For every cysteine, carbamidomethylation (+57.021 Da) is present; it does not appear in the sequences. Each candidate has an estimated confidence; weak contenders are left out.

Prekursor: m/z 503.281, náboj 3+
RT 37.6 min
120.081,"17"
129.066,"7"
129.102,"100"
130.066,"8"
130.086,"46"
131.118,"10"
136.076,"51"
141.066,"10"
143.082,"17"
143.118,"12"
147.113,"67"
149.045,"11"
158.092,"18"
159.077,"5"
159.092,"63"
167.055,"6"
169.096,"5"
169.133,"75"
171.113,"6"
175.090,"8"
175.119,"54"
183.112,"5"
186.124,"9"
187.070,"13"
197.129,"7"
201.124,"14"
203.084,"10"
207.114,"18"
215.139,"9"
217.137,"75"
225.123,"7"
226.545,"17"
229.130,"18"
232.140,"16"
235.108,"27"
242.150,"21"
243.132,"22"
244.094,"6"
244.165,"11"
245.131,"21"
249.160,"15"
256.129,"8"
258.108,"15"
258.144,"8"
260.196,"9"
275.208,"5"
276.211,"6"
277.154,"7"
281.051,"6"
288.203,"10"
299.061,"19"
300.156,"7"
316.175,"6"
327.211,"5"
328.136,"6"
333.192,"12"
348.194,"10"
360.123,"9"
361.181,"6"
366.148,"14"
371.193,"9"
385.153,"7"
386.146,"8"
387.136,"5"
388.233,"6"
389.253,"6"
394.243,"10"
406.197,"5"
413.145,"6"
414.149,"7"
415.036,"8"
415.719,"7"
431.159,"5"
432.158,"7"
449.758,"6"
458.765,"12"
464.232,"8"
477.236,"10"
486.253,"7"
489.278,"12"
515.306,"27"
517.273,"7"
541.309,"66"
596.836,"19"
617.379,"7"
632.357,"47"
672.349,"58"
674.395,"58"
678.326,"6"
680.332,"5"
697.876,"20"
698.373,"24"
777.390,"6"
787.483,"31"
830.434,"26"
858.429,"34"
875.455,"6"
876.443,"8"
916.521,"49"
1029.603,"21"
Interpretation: IMAYIEIGKKEGR (very high)
Share of listed intensity explained: 35%
Bonds covered: 12 of 12
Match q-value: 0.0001
Protein match: L-glutamate gamma-semialdehyde dehydrogenase (Ferpe_1995, H9UEV0)
Residues: 379-391
Species: Fervidobacterium pennivorans
Observed mass: 1506.821 Da
Interpreted peaks: 217.137 [a2], 674.395 [y6], 175.119 [y1], 136.076 [imm(Y)], 916.521 [y8], 632.357 [y11++], 787.483 [y7], 515.306 [y9++], 698.373 [y12++ isotope], 245.131 [b2], 1029.603 [y9], 697.876 [y12++], 596.836 [y10++], 158.092 [y1-NH3], 232.140 [y2], 366.148 [int(MAY)], 458.765 [y8++], 489.278 [y4], 394.243 [y7++], 348.194 [int(AYI)], 477.236 [int(AYIE)], 300.156 [int(EIG)], 617.379 [y5], 361.181 [y3], 449.758 [y8-H2O++], 406.197 [int(YIE)]
Probably mixed in: AVRVDMWK, 2+, precursor 502.77. Ions: 147.113 [y1], 171.113 [b2], 333.192 [y2], 464.232 [y3], 541.309 [b5], 672.349 [b6], 678.326 [y5], 858.429 [b7]

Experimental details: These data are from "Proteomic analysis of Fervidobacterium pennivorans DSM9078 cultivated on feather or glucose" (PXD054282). Species of origin: Fervidobacterium pennivorans DSM 9078. The sample: strain: DSM 9078; genome: CP003260. Protease for the digest: trypsin. Tandem mass spectra were obtained on Orbitrap Exploris 480.